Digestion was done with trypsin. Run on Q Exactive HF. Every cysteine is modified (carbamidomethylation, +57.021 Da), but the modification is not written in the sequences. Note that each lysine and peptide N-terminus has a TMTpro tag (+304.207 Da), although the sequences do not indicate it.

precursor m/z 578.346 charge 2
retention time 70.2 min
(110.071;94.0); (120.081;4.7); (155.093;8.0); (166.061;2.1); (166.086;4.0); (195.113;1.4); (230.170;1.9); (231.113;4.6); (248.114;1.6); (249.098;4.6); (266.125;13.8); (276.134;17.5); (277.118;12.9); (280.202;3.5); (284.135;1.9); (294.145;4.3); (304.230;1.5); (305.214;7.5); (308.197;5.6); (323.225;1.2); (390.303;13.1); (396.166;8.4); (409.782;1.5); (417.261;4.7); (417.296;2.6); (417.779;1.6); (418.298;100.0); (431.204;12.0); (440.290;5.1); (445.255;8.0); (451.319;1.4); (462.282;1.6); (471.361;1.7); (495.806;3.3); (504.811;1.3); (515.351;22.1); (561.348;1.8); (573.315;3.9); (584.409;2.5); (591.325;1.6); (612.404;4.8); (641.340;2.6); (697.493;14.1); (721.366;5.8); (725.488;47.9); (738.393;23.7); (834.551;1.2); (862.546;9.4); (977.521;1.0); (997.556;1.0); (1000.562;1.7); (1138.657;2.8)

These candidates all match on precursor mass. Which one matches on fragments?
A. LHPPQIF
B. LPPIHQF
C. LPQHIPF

Answer: B
b and y ions that find a matching peak: 4 for A, 11 for B and 6 for C.

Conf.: secure, 98%
Interpreted peaks: 110.071 is imm. H, 120.081 is imm. F, 166.086 is y1, 195.113 is int(PP), 266.125 is int(HQ), 276.134 is y2-H2O, 277.118 is y2-NH3, 294.145 is y2, 305.214 is cleaved tag, 308.197 is int(PPI), 390.303 is a1, 418.298 is b1, 431.204 is y3, 445.255 is int(PPIH), 495.806 is b6 2+, 515.351 is b2, 573.315 is int(PPIHQ), 584.409 is a3, 612.404 is b3, 641.340 is y5, 697.493 is a4, 721.366 is y6-NH3, 725.488 is b4, 738.393 is y6, 834.551 is a5, 862.546 is b5